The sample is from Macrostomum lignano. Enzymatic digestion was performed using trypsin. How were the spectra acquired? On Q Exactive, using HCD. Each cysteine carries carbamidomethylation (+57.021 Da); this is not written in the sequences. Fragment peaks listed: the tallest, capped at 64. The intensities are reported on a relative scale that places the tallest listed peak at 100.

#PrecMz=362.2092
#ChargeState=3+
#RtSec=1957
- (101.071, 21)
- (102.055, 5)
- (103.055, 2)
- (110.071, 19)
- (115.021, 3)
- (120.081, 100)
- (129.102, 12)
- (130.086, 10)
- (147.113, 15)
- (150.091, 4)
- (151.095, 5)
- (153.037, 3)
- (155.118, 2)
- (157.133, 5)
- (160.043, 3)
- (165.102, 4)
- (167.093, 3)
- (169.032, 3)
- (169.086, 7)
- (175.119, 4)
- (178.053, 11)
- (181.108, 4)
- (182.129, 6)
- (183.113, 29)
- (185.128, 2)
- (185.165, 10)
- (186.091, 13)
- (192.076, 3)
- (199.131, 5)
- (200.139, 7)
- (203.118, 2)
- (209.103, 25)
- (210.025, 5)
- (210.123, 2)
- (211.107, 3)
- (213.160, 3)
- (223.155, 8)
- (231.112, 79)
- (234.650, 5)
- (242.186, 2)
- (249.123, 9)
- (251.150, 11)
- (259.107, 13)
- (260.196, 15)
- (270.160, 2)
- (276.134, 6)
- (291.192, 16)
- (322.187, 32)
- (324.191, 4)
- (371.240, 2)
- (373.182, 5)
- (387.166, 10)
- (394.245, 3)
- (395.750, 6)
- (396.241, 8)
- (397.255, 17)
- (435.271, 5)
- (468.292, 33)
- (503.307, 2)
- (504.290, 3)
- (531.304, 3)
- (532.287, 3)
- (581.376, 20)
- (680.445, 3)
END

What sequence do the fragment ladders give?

Precursor m/z 362.2092 at 3+ works out to 1083.606 Da neutral mass.

The y ladder begins at 19.018 (water plus a proton) and is read from the C-terminus:
y1 147.113: +128.095 = K
y2 260.196: +113.083 = L/I
y3 397.255: +137.059 = H
y4 468.292: +71.037 = A
y5 581.376: +113.084 = L/I
y6 680.445: +99.069 = V
Gap between the last y ion and the whole peptide (MH+): 404.17 = unidentified residues

Reading, N- to C-terminus: <404.17>VLAHLK (unresolved stretches are given as masses). Read L as L or I.

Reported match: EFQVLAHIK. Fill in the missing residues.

EFQ accounts for the 404.17 gap (calc. 404.170).
Its calculated mass is 1083.608 Da, and the precursor gives 1083.606.

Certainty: firm, 99%
What each peak is: [(101.071, "imm Q"), (102.055, "a(1)"), (110.071, "imm H"), (120.081, "imm F"), (129.102, "y(1)-H2O"), (130.086, "y(1)-NH3"), (147.113, "y(1)"), (157.133, "int LA-CO"), (181.108, "int AH-CO"), (185.128, "int LA"), (185.165, "int VL-CO"), (199.131, "y(3)^2"), (209.103, "int AH"), (213.160, "int VL"), (223.155, "int HI-CO"), (234.650, "y(4)^2"), (242.186, "y(2)-H2O"), (249.123, "a(2)"), (251.150, "int HI"), (259.107, "b(2)-H2O"), (260.196, "y(2)"), (276.134, "int FQ"), (291.192, "y(5)^2"), (322.187, "int LAH"), (387.166, "b(3)-H2O"), (396.241, "y(7)-NH3^2"), (397.255, "y(3)"), (435.271, "int LAHI"), (468.292, "y(4)"), (581.376, "y(5)"), (680.445, "y(6)")]